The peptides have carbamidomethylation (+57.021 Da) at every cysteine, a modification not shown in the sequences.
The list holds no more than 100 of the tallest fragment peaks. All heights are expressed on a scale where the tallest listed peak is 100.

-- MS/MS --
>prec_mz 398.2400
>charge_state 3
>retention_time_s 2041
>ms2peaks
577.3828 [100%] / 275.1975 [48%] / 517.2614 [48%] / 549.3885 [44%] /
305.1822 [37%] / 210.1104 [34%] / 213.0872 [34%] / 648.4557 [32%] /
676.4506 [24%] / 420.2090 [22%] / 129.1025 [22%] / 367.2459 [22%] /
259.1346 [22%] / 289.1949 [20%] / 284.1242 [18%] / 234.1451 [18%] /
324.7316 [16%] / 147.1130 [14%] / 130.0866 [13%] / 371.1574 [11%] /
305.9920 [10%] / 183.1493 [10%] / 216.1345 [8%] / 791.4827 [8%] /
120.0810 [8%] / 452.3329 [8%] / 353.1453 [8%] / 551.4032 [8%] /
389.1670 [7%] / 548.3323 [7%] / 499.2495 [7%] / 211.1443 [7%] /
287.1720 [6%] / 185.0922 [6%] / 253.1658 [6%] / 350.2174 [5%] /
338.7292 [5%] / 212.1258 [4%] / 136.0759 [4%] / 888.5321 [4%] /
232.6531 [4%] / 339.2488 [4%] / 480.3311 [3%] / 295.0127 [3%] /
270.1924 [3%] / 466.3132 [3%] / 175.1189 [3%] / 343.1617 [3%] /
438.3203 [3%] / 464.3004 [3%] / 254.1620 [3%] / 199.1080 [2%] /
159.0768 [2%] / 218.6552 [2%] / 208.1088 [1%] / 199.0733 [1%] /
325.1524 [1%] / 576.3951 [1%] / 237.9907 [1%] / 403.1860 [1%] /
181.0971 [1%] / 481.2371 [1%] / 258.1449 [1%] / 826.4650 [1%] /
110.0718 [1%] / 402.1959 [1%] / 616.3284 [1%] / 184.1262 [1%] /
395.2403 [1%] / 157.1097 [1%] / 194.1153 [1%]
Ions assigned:
- y1-H2O, 129.10
- y1-NH3, 130.09
- y1, 147.11
- internal AS, 159.08
- b3-H2O^2, 175.12
- a2, 183.15
- b3^2, 184.13
- internal PD-CO, 185.09
- b2, 211.14
- internal PD, 213.09
- y2-H2O, 216.13
- b4^2, 232.65
- y2, 234.15
- internal RP, 254.16
- y5^2, 259.13
- internal LR, 270.19
- internal PDA, 284.12
- y3-H2O, 287.17
- b5^2, 289.19
- y3, 305.18
- b6^2, 338.73
- a3, 339.25
- b3-NH3, 350.22
- b3, 367.25
- internal PDAS, 371.16
- y4-H2O, 402.20
- y4-NH3, 403.19
- y4, 420.21
- b4, 464.30
- internal RPLV, 466.31
- internal LRPL, 480.33
- y5-H2O, 499.25
- y5, 517.26
- y10^2, 548.33
- a5, 549.39
- b5, 577.38
- y6, 616.33
- a6, 648.46
- b6, 676.45
- y8, 826.47
- b8, 888.53
Proposed peptide: PLRPLVPDASK [99%]
Modified residues: none | Chemical formula: C54H93N15O15 | Explained intensity: 75% | From protein: PDZ and LIM domain protein 7 (PDLIM7, Q9NR12) | Position in protein: 135-145 | Taxon: Homo sapiens

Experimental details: The sample was sourced from Homo sapiens. Tandem mass spectra were obtained by HCD.